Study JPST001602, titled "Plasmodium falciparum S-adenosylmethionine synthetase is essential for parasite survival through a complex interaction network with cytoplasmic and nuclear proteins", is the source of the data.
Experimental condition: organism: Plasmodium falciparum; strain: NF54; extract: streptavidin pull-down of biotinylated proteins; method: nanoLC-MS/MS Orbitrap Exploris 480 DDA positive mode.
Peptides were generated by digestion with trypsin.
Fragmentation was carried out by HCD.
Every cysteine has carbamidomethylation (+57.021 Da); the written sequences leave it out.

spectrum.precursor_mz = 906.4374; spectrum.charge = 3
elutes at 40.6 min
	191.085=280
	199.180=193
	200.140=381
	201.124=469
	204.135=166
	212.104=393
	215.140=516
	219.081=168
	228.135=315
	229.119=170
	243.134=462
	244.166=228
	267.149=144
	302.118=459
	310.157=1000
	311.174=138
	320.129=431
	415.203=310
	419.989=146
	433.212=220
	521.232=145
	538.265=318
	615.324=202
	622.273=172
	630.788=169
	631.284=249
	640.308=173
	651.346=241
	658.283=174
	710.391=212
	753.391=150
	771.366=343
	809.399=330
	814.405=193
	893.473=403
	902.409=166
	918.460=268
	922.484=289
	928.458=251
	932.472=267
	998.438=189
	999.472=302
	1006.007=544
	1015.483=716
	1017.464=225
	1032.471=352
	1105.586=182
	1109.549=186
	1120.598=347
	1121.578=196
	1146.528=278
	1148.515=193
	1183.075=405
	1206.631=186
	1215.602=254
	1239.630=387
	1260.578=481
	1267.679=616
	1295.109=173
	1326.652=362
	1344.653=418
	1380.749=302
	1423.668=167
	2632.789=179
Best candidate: DLYEHINFNNIESISNYLNNYK
Match confidence: 99%
Lower-ranked matches: none
Calculated monoisotopic mass: 2716.2769 Da; Intensity explained: 30%; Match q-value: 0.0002
Assignments: y(8) 1015.483 | b(10) 1260.578 | a(2) 201.124 | y(11) 1344.653 | y(11)-H2O 1326.652 | b(8) 1032.471 | b(6) 771.366 | y(4) 538.265 | b(9) 1146.528 | y(10) 1215.602 | y(7) 928.458 | b(10)^2 isotope 631.284 | y(5) 651.346 | y(6) 814.405 | b(5) 658.283 | b(10)-NH3^2 622.273 | b(2) 229.119 | b(10)^2 630.788 | b(4) 521.232